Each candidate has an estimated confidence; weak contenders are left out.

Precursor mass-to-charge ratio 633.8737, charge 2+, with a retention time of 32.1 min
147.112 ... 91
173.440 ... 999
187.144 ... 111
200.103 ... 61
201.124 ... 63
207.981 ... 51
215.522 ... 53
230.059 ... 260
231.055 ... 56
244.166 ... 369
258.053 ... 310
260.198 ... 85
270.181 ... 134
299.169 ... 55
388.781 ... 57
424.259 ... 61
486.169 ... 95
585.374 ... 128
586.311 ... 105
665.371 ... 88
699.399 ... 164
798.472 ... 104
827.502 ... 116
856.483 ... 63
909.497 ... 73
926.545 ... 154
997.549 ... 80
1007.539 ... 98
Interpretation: VGIAQVLLNDPK (99%)
Molecular formula: C57H99N15O17
Calculated mass: 1265.7343 Da
Mass error: -1.2 ppm
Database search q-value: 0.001
Protein match: ABC-type transport system, multidrug-family ATP-binding protein (CD630_16690, Q186M6)
Protein positions: 142-153
Precursor neutral mass: 1265.733 Da
Stretches of unproven order: V1-I3, L8-D10
What each peak is: 244.166 is y2, 699.399 is y6, 926.545 is y8, 270.181 is b3, 586.311 is y5, 798.472 is y7, 147.112 is y1, 997.549 is y9, 909.497 is y8-17, 299.169 is AQV internal

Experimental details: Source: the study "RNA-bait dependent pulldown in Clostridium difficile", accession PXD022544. Organism(s): Clostridioides difficile 630. Experimental condition: strain: 630; material: cell lysate; extract: RNA-bait pull-down eluate (streptavidin beads). Protein cleavage by trypsin. Fragmentation: HCD; instrument: Orbitrap Fusion.